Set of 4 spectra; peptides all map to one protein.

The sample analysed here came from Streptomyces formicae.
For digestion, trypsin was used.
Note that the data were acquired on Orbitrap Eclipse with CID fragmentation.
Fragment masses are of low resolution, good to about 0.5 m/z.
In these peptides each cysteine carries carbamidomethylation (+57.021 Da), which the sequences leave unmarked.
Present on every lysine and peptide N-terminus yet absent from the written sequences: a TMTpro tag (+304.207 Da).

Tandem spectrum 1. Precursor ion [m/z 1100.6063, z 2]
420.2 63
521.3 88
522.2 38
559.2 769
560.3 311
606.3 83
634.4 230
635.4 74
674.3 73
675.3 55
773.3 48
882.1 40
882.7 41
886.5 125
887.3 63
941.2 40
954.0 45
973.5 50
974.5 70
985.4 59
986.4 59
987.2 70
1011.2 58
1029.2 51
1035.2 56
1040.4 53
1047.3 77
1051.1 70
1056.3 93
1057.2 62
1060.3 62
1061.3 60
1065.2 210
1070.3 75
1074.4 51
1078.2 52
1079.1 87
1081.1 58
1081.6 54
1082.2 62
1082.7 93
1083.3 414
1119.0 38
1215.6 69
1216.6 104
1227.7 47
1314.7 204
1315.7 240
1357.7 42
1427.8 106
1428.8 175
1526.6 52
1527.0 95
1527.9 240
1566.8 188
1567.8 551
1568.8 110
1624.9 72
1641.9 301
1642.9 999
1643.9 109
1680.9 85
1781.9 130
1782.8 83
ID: DTLPIEELVLVDPATDR 0.99
Fragment matches:
- 559.2: y5
- 560.3: y5 M+1
- 1641.9: b12
- 634.4: b3
- 1314.7: b9
- 1566.8: y14
- 1781.9: a14
- 886.5: y8
- 1427.8: b10
- 1527.0: b11
- 521.3: b2
- 606.3: a3
- 635.4: b3 M+1
- 674.3: y6
- 1624.9: b12-NH3
- 1215.6: b8
- 420.2: b1
- 985.4: y9
- 1081.6: y10-NH3
- 973.5: b6
- 773.3: y7
- 1227.7: y11
- 522.2: b2 M+1

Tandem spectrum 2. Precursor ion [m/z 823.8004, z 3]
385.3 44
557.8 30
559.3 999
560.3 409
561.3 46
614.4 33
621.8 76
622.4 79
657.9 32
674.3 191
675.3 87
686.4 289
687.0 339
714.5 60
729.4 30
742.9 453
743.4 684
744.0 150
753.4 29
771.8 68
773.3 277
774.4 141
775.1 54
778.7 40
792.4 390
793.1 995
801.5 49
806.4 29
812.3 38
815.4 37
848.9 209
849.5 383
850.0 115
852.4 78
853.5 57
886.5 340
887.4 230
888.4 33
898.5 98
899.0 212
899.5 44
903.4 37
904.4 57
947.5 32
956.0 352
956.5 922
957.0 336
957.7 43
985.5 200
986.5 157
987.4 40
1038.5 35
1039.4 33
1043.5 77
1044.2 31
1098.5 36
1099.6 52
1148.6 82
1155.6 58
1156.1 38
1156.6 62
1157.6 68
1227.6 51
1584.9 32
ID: LRDTLPIEELVLVDPATDR 0.99
Fragment matches:
- 559.3: y5
- 956.5: b14++
- 743.4: b10++
- 560.3: y5 M+1
- 792.4: b11++
- 849.5: b12++
- 886.5: y8
- 686.4: b9++
- 773.3: y7
- 887.4: y8 M+1
- 899.0: b13++
- 985.5: y9
- 674.3: y6
- 986.5: y9 M+1
- 774.4: y7 M+1
- 675.3: y6 M+1
- 1148.6: b18++
- 621.8: b8++
- 1227.6: y11
- 903.4: b5
- 1098.5: y10
- 614.4: y11++

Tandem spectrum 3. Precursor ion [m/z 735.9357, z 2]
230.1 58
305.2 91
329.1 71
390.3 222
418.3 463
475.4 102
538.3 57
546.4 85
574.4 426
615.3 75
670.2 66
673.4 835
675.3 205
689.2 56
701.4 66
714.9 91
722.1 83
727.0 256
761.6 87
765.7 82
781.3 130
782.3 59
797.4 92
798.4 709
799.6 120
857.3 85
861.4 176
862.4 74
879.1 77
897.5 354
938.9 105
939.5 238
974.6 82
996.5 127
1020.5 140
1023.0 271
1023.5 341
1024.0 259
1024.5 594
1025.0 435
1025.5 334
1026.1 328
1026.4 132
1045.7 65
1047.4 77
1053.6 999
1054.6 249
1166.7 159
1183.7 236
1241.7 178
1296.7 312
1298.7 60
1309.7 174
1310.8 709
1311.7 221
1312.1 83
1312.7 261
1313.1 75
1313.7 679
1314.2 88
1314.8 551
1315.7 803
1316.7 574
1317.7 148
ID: LGVVPSYYLR 0.99
Fragment matches:
- 1053.6: y9
- 673.4: b4
- 798.4: y6
- 418.3: b1
- 574.4: b3
- 897.5: y7
- 1296.7: b9
- 727.0: prec-H2O++
- 1054.6: y9 M+1
- 1183.7: b8
- 390.3: a1
- 1020.5: b7
- 781.3: y6-NH3
- 996.5: y8
- 799.6: y6 M+1
- 475.4: b2
- 546.4: a3
- 701.4: y5
- 782.3: y6-NH3 M+1

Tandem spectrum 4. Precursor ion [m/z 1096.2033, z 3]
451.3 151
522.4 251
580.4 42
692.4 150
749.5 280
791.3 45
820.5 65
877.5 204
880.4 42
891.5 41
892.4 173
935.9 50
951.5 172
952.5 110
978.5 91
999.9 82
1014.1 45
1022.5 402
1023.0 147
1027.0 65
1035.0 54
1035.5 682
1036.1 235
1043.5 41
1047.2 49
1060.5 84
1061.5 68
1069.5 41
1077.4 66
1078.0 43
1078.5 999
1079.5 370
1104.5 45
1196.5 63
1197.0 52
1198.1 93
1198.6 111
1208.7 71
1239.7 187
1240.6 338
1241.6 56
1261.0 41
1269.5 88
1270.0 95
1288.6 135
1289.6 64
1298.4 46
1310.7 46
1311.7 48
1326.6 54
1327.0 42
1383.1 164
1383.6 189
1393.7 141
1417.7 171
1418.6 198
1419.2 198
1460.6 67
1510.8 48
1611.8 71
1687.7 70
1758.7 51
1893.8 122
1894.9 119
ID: NQDETWPLECGCVGQETTGAGGLAK 0.99
Fragment matches:
- 1078.5: b6
- 1079.5: b6 M+1
- 749.5: y5
- 522.4: y2
- 877.5: y7
- 1418.6: b24++
- 1239.7: y21-H2O++
- 892.4: b5
- 1417.7: b9
- 1383.1: b23++
- 451.3: y1
- 692.4: y4
- 1393.7: y12
- 1288.6: b8
- 1893.8: b13
- 1894.9: b13 M+1
- 1270.0: b20++
- 1198.1: y20++
- 978.5: y8
- 1060.5: b6-H2O
- 999.9: y17++
- 1208.7: y10
- 820.5: y6
- 1289.6: b8 M+1
- 1196.5: b18-H2O++
- 1326.6: b22++
- 1104.5: b16++
- 791.3: b4

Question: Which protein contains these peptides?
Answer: 6-phospho-beta-glucosidase (KY5_2803, A0A291Q7X4).

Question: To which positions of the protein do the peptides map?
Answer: LRDTLPIEELVLVDPATDR (23-41), DTLPIEELVLVDPATDR (25-41), NQDETWPLECGCVGQETTGAGGLAK (91-115), LGVVPSYYLR (237-246).

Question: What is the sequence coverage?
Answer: Of the 421 residues in the protein, the peptides cover 54, or 13%.